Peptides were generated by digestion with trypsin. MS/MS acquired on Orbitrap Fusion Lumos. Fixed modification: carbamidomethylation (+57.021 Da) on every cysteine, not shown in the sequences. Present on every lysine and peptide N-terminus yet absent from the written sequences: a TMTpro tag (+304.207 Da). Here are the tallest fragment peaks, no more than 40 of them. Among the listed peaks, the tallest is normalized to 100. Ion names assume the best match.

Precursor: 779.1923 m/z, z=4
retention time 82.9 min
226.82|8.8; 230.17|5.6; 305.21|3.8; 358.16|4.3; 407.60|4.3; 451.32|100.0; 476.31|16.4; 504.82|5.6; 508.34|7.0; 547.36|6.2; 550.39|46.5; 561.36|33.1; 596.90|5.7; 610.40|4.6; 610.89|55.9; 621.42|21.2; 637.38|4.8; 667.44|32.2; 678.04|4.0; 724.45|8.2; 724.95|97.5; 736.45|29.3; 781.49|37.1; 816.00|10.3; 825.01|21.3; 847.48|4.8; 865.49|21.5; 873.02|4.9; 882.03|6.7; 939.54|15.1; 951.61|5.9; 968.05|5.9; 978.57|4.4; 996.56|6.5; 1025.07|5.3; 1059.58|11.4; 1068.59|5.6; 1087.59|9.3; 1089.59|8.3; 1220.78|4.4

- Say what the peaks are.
  305.21 (cleaved tag); 358.16 (internal LED); 451.32 (y1); 476.31 (b3++); 504.82 (b4++); 550.39 (y2); 561.36 (b5++); 610.89 (b6++); 621.42 (y3); 667.44 (b7++); 724.95 (b8++); 736.45 (y4); 781.49 (b9++); 816.00 (b10-H2O++); 825.01 (b10++); 847.48 (y5-H2O); 865.49 (y5); 873.02 (b11-H2O++); 882.03 (b11++); 939.54 (b12++); 951.61 (b3); 968.05 (b13++); 978.57 (y6); 996.56 (b14++); 1025.07 (b15++); 1059.58 (b16-H2O++); 1068.59 (b16++); 1220.78 (b6)

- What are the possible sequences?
  KVDGLVLDLSNN[Deamidated]GGGSLEDAVK
Probability correct: 0.95

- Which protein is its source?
  Tail-specific protease (prc, Q6MP94), residues 387 to 408.

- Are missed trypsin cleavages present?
  missed=1; after K1.